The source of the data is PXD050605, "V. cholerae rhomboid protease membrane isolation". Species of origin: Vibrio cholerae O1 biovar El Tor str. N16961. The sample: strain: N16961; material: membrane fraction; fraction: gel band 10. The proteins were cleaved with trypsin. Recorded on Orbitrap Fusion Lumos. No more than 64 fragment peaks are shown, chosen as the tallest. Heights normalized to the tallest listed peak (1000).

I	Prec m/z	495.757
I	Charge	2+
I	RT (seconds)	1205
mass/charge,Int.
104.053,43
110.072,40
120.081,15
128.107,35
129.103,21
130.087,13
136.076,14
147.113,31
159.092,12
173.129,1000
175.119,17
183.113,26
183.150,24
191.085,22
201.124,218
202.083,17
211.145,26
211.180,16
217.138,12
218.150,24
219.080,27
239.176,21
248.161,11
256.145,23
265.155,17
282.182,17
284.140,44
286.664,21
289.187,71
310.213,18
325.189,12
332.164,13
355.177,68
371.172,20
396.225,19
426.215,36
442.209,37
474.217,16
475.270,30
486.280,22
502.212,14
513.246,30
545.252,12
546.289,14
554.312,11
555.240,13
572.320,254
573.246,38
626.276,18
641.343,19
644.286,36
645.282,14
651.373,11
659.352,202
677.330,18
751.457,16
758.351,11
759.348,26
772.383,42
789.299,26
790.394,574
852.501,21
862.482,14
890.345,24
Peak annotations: {"a2": 173.129, "y7": 790.394, "y5": 572.320, "b2": 201.124, "y6": 659.352, "y3": 289.187, "PWA internal": 355.177, "PW internal": 284.140, "imm. M": 104.053, "y7-H2O": 772.383, "SPWA internal": 442.209, "PWAA internal": 426.215, "y1": 147.113, "y4": 475.270, "MS internal": 219.080, "b2-H2O": 183.113, "y2": 218.150, "PW-CO internal": 256.145, "MS-CO internal": 191.085, "y5++": 286.664, "y1-H2O": 129.103, "SPW internal": 371.172, "y6-H2O": 641.343, "MSPW internal": 502.212, "b3": 332.164, "y1-NH3": 130.087, "imm. W": 159.092}
Putative peptide: SIMSPWAAK - near certain, 99%
Chemical formula: C45H71N11O12S; Monoisotopic mass: 989.5004 Da; Share of listed intensity explained: 80%; Cleavages seen: 7 of 8; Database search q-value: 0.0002; Source protein: Serine/threonine kinase YeaG (VC_1872, Q9KQX5); Residues: 174-182; Protein's organism: Vibrio cholerae; Measured neutral mass: 989.499 Da